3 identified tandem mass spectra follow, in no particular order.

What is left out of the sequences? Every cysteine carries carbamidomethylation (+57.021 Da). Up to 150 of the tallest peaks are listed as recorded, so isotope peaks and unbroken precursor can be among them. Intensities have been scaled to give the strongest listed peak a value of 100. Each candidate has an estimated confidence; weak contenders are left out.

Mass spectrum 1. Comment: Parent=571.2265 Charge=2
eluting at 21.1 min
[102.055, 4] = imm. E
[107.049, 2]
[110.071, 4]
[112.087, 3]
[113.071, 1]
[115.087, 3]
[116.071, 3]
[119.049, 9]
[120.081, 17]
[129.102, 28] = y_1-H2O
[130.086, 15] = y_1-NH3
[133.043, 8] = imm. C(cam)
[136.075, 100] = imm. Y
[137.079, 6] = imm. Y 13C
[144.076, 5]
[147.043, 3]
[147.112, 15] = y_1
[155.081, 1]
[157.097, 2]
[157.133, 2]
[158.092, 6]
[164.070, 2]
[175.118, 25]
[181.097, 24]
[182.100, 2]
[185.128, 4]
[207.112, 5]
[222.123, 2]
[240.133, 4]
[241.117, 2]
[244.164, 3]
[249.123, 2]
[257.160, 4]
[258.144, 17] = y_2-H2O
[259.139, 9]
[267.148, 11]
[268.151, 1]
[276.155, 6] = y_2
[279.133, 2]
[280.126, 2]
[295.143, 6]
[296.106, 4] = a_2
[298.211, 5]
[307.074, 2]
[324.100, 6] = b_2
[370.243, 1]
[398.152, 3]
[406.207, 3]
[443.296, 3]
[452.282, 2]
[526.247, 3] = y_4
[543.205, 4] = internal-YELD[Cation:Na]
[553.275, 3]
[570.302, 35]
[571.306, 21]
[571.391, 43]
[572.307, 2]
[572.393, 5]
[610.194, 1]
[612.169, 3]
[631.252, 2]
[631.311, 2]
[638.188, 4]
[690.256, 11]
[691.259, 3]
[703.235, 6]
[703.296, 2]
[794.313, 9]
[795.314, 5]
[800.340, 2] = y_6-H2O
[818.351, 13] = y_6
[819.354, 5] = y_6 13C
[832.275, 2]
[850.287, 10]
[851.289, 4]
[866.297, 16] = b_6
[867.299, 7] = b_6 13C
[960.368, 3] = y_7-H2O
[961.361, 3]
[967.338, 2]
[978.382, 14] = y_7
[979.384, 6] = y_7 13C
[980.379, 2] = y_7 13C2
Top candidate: YCYELDEK plus a sodium ion in place of a proton (+21.982 Da), site not determined - good

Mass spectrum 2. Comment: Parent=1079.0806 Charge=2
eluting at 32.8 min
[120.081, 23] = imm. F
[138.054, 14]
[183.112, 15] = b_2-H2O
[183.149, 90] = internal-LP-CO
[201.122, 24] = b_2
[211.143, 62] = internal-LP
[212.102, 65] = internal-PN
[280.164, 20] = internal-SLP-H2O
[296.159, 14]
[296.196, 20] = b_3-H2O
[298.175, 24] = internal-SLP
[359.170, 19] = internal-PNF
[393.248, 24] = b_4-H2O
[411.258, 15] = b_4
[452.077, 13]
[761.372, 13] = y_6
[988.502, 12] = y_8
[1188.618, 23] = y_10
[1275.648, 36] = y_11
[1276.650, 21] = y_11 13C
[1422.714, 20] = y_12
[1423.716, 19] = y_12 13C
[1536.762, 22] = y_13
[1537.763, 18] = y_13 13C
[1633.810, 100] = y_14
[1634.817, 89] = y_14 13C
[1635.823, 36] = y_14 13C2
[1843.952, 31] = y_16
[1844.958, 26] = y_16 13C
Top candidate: ISLPLPNFSSLNLRETNLE - firm
Mods: none

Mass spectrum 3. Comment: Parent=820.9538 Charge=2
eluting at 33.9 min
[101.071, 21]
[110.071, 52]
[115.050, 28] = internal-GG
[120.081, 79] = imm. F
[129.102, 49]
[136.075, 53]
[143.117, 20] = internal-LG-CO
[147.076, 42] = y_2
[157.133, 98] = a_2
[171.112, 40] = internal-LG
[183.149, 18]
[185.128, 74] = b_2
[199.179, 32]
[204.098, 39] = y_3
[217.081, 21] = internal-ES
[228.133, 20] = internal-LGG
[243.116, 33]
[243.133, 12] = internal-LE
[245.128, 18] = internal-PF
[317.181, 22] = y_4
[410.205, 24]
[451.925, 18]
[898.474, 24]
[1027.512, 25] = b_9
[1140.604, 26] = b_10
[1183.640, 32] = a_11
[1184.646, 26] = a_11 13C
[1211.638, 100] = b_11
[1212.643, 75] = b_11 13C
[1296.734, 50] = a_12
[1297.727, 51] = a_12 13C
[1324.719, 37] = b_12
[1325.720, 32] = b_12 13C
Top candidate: ALESPERPFLAILGGA - good
Mods: none

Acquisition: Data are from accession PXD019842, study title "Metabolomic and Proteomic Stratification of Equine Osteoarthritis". Sample from Equus caballus. Synovial fluid from horses with varying osteoarthritis severity was analysed by label-free proteomics, both native and after ProteoMiner depletion. The study aims to find protein markers that stratify osteoarthritis severity. Enzyme: trypsin. Instrument for these spectra: Q Exactive.